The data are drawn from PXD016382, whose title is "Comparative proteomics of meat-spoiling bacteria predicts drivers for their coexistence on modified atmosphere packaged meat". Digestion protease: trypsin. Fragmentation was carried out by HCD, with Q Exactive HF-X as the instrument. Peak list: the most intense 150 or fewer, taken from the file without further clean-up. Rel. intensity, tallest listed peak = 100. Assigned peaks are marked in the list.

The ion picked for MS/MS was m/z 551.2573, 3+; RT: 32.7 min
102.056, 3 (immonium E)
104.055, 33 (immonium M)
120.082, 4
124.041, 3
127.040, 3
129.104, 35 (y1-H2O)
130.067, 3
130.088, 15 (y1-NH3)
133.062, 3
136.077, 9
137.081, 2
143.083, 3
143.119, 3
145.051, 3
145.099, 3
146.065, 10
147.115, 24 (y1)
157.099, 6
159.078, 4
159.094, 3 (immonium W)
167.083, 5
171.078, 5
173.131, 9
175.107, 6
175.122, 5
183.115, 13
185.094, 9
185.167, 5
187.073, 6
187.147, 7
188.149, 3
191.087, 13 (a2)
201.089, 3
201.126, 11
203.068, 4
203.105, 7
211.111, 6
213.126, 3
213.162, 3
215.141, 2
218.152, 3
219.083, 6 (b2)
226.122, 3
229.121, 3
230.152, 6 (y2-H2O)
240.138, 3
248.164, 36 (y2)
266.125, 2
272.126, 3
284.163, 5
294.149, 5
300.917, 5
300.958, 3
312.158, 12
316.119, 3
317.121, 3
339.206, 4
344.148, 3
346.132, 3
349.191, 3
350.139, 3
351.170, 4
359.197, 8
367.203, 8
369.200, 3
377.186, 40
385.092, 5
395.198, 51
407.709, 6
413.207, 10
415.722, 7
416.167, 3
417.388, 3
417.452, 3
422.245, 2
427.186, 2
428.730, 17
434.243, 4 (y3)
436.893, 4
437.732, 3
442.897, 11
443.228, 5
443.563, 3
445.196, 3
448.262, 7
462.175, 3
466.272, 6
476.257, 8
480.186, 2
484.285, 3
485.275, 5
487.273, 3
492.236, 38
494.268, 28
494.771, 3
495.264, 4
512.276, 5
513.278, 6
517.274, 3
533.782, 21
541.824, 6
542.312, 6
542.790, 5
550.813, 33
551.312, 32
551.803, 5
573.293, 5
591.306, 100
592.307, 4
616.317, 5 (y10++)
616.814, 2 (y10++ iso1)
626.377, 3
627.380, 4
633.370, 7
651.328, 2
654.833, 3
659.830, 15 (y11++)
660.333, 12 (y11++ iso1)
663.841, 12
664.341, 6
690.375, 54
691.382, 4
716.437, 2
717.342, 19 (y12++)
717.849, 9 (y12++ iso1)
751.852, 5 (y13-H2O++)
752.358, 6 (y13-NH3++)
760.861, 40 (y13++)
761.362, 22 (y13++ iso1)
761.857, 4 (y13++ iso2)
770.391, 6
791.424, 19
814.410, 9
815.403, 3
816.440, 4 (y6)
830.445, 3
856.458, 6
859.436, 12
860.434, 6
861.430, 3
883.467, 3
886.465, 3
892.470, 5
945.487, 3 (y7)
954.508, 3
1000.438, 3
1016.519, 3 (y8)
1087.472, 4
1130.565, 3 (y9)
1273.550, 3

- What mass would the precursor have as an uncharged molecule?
  1650.750 Da [(m/z − 1.00728) × 3].

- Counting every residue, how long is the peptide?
  Residues: 14.

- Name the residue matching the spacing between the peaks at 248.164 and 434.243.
  A residue mass of 186.079, that of tryptophan (W), matches the observed gap of 186.079.

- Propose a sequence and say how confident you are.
  MSDSTNAERPEWTK (prob. 0.99)

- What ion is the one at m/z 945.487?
  Peak m/z 945.487 -> y7: the last 7 residues (ERPEWTK), charge 1+.

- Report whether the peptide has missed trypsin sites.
  No.

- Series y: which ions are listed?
  y1, y2, y3, y6, y7, y8, y9, y10, y11, y12 and y13.